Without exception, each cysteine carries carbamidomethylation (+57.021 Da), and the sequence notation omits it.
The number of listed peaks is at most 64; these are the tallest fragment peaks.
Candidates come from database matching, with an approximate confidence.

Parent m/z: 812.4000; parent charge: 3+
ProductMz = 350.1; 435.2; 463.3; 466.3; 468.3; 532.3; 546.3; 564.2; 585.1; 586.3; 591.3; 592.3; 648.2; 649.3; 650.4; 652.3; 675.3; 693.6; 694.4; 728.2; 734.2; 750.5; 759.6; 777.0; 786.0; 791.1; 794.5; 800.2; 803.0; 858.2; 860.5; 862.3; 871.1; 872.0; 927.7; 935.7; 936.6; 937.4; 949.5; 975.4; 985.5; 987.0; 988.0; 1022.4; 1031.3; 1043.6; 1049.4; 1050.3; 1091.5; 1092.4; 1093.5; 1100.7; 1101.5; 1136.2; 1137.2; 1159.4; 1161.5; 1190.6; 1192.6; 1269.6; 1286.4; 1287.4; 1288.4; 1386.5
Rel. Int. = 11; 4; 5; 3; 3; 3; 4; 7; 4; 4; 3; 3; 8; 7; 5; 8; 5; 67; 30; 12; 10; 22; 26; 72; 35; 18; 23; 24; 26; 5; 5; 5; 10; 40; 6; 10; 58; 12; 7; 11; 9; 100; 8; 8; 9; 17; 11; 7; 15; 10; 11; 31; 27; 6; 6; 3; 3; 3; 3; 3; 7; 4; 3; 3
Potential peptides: {"YADLTEDQLPSCESLK(+4)DTIAR(+6)": 0.90}
Mods: a SILAC label on K16 and a heavy SILAC label on R21 | Calculated monoisotopic mass: 2434.1931 Da | Precursor mass error: -6.1 ppm | Share of listed intensity explained: 43% | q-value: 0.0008 | Protein match: Phosphoglycerate mutase 1 (PGAM1, P18669) | Residues: 142-162 | Observed mass: 2434.178 Da
Interpreted peaks: {"350.1": "b3", "463.3": "b4", "466.3": "y4", "546.3": "b5-H2O", "564.2": "b5", "675.3": "b6-H2O", "693.6": "b6", "750.5": "y13++", "872.0": "y15++", "936.6": "y16++ or b8", "985.5": "b17++", "987.0": "y17++", "1043.6": "y18++", "1049.4": "b9", "1050.3": "b9 iso1", "1100.7": "y19++"}

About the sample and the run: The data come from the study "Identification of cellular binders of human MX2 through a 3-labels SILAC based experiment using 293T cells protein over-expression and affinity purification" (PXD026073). Species: Homo sapiens. Proteolytic enzyme: trypsin. The measurements were made on LTQ Orbitrap Velos. Expect fragment mass errors of up to 0.5 m/z.